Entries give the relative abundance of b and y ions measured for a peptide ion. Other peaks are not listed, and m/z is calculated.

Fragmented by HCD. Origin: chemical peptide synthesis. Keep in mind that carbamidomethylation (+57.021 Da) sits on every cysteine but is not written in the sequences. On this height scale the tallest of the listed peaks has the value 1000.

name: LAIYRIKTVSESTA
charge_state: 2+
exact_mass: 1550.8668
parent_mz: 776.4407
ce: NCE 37
mz_array: [185.1284,617.3770,858.5560,191.1026,1058.6721,1274.7467,298.2125,959.6036,1367.7529,278.1347,730.4610,1145.7041,1254.6688,429.7816,480.3055]
intensity_array: [1000,740,710,520,300,290,270,270,180,170,150,120,110,100,100]
label: ["b2","b5","b7","y2","b9","b11","b3","b8","y12","y3","b6","b10","y11","b7^2","b8^2"]

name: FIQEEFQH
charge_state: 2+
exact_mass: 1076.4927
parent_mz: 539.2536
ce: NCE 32
mz_array: [156.0768,817.3475,689.2889,431.2037,560.2463,261.1598,284.1353,930.4316,389.2183,409.1774,465.7194]
intensity_array: [1000,646,549,390,342,317,207,146,98,61,24]
label: ["y1","y6","y5","y3","y4","b2","y2","y7","b3","y6^2","y7^2"]

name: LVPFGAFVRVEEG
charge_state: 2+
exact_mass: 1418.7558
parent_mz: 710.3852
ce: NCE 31
mz_array: [604.3090,963.4894,1207.6106,1110.5579,835.4308,213.1598,688.3624,906.4680,589.2940,555.7825,653.8431,205.0819]
intensity_array: [1000,500,250,220,160,80,80,70,60,30,20,10]
label: ["y11^2","y9","y11","y10","y7","b2","y6","y8","y5","y10^2","y12^2","y2"]

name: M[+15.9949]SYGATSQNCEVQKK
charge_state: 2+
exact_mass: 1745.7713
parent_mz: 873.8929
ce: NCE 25
mz_array: [756.8592,1349.6478,1221.5892,1120.5415,398.1380,403.2664,235.0747,675.3275,1292.6263,905.4509,791.4080,800.3752,526.1966,275.2078,502.3347,1033.5095,1512.7111,1344.5195,147.1128,455.1595,1472.5780,627.2443]
intensity_array: [1000,910,750,680,430,420,380,330,270,260,250,250,240,230,200,200,160,150,130,130,130,90]
label: ["y13^2","y12","y10","y9","b3","y3","b2","y12^2","y11","y7","y6","y14^2","b5","y2","y4","y8","y13","b12","y1","b4","b13","b6"]

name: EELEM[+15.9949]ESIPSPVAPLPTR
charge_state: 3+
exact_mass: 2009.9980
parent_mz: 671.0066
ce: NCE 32
mz_array: [583.3562,654.3933,425.7609,1034.5994,850.5145,373.2194,753.4617,937.5466,517.8033,292.1818,977.4132,864.3292,648.2545,486.3035,327.7003,501.2191,777.2971,175.1190,259.0925,372.1765,469.2769,1161.4980]
intensity_array: [1000,510,490,490,480,170,160,150,110,100,100,80,70,60,50,50,50,40,40,40,40,20]
label: ["y5","y6","y8^2","y10","y8","y3","y7","y9","y10^2","y5^2","b8","b7","b5","y4","y6^2","b4","b6","y1","b2","b3","y9^2","b10"]

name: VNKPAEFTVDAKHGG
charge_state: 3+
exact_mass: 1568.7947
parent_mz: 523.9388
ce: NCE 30
mz_array: [614.8015,584.2787,270.1197,683.3471,678.8489,784.3948,735.8704,342.1772,639.3461,214.1186,469.2518,292.6430,786.4145,887.4622,931.4632,392.7010,566.2751,398.2146,466.2352,1228.5957,133.0608,235.1295,393.7109,444.2347,1060.5059,342.2136]
intensity_array: [1000,880,510,490,370,310,300,220,210,200,160,150,150,140,140,130,130,110,90,80,70,70,70,70,70,50]
label: ["y12^2","y6","y3","y7","y13^2","y8","y14^2","y7^2","b6","b2","y5","y6^2","b7","b8","y9","y8^2","y11^2","y4","y9^2","y12","y2","y5^2","b7^2","b8^2","y10","b3"]

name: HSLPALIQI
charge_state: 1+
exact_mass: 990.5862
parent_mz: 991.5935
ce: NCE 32
mz_array: [338.1823,225.0982,619.3562,654.4185,506.2722,732.4403,860.4988,260.1605,373.2445,767.5026,435.2350,486.3286]
intensity_array: [1000,950,790,650,630,530,230,200,150,150,50,40]
label: ["b3","b2","b6","y6","b5","b7","b8","y2","y3","y7","b4","y4"]

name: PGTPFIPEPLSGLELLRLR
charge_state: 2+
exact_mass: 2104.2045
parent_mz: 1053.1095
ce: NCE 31
mz_array: [613.3344,1492.8846,925.5486,500.2504,1266.7892,175.1190,746.9459,256.1292,633.8983,839.4298,670.4722,803.4880,976.0724,288.2030,155.0815,1004.5831,969.6204,444.3041,1056.6523,353.1819]
intensity_array: [1000,870,860,730,620,560,550,430,340,310,300,200,180,150,110,110,60,50,50,40]
label: ["b6","y13","y16^2","b5","y11","y1","y13^2","b3","y11^2","b8","y5","y14^2","y17^2","y2","b2","y18^2","y8","y3","y9","b4"]

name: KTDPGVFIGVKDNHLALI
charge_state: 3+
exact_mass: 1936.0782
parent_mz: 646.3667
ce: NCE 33
mz_array: [754.8964,745.3879,345.1768,686.3670,598.3195,245.1860,132.1019,796.9616,1079.6207,846.9570,230.1499,811.4385,915.4935,1014.5618,499.2511,442.2296,1339.7732,173.0921,429.7396,458.2504,540.3140,923.5309]
intensity_array: [1000,500,434,369,329,290,250,145,132,118,105,92,79,79,66,53,53,39,39,39,39,39]
label: ["b14^2","b7","b3","b13^2","b6","y2","y1","y15^2","y10","b16^2","b2","b15^2","b9","b10","b5","b4","y12","b3^2","b8^2","b9^2","y10^2","y8"]

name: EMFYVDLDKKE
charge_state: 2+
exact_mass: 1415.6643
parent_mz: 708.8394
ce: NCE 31
mz_array: [261.0904,846.4567,747.3883,1009.5201,404.2504,408.1588,1156.5885,578.7979,632.3614,276.1554,519.2773,505.2637,644.3181,571.2221,148.0604,423.7320,635.3128,670.2905,374.1978,785.3174]
intensity_array: [1000,800,790,750,560,490,440,380,330,320,210,200,140,100,60,50,40,30,20,20]
label: ["b2","y7","y6","y8","y3","b3","y9","y9^2","y5","y2","y4","y8^2","y10^2","b4","y1","y7^2","b10^2","b5","y6^2","b6"]

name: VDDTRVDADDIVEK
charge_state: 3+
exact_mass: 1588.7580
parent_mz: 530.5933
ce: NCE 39
mz_array: [147.1128,276.1554,375.2238,630.8251,215.1026,745.8521,488.3079,1215.5488,1102.4647,587.2784,603.3348,904.4258]
intensity_array: [1000,754,569,323,308,231,215,215,200,108,77,62]
label: ["y1","y2","y3","y11^2","b2","y13^2","y4","b11","b10","b5","y5","y8"]

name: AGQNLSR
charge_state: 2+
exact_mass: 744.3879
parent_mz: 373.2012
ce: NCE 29
mz_array: [489.2780,262.1510,674.3580,175.1190,617.3365,129.0659,375.2350,257.1244,309.1719,371.1674]
intensity_array: [1000,540,420,400,400,390,330,60,20,20]
label: ["y4","y2","y6","y1","y5","b2","y3","b3","y5^2","b4"]

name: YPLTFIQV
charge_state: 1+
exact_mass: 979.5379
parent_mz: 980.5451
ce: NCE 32
mz_array: [622.3235,261.1234,475.2551,374.2074,246.1448,735.4076,863.4662,359.2289,817.4818]
intensity_array: [1000,930,890,600,510,500,290,240,130]
label: ["b5","b2","b4","b3","y2","b6","b7","y3","y7"]

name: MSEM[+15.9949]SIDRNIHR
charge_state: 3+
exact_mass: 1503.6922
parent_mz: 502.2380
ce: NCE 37
mz_array: [175.1190,348.2066,505.7781,687.3331,579.2958,539.3049,643.8171,462.2621,219.0798,312.1779,405.7201,425.2619,695.4059]
intensity_array: [1000,800,571,514,229,200,200,171,143,143,114,57,57]
label: ["y1","y5^2","y8^2","y11^2","y9^2","y4","y10^2","y7^2","b2","y2","y6^2","y3","y5"]